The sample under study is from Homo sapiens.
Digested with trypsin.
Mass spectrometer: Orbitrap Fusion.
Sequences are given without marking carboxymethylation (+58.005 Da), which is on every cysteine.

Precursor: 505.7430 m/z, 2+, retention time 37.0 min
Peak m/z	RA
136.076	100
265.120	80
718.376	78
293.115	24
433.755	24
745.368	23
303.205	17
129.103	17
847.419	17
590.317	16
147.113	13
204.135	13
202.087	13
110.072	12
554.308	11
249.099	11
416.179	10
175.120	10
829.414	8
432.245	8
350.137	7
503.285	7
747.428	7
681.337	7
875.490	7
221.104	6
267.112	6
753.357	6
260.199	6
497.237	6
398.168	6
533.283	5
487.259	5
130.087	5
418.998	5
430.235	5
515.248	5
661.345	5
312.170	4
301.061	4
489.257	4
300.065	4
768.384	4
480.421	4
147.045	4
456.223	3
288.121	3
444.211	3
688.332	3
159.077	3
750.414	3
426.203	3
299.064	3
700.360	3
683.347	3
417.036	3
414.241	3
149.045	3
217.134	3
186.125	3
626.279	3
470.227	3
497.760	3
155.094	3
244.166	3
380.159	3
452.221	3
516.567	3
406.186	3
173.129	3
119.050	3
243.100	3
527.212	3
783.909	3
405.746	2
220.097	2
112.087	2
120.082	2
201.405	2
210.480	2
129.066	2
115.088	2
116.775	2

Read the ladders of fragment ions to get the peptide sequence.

Precursor: m/z 505.7430; charge: 2+; neutral mass: 1009.471 Da.

y series, C-terminal residue first, counted from water plus a proton (19.018):
y1 147.113: +128.095 = K
y2 204.135: +57.022 = G
y3 303.205: +99.070 = V
y4 432.245: +129.040 = E
y5 503.285: +71.040 = A
y6 590.317: +87.032 = S
y? 718.376: +128.059 = a gap that may be Q, or A + G (this step gives no order)
y? 847.419: +129.043 = E
Last y ion to MH+: 163.06 = Y

Stepping through the b ions from the N-terminus, beginning from a proton (1.007):
b2 293.115: +292.108 = a gap that may be E + Y (this step gives no order)
b3 350.137: +57.022 = G

b 350.137 plus y 590.317 differs from the neutral mass plus two protons by 71.03 = A

The peptide that matches is YEGASAEVGK, with a calculated mass of 1009.472 Da.

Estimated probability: 99%
Annotation:
- y(1), 147.113
- y(2), 204.135
- y(3), 303.205
- y(4), 432.245
- y(5), 503.285
- y(6), 590.317
- y(8), 718.376
- y(9), 847.419
- b(2), 293.115
- b(3), 350.137
- y(1)-H2O, 129.103
- y(1)-NH3, 130.087
- y(2)-H2O, 186.125
- y(8)-H2O, 700.360
- y(9)-H2O, 829.414
- a(2), 265.120
- precursor-NH3^2, 497.237
- internal GA, 129.066
- internal AS, 159.077
- internal SAE, 288.121
- imm(Y), 136.076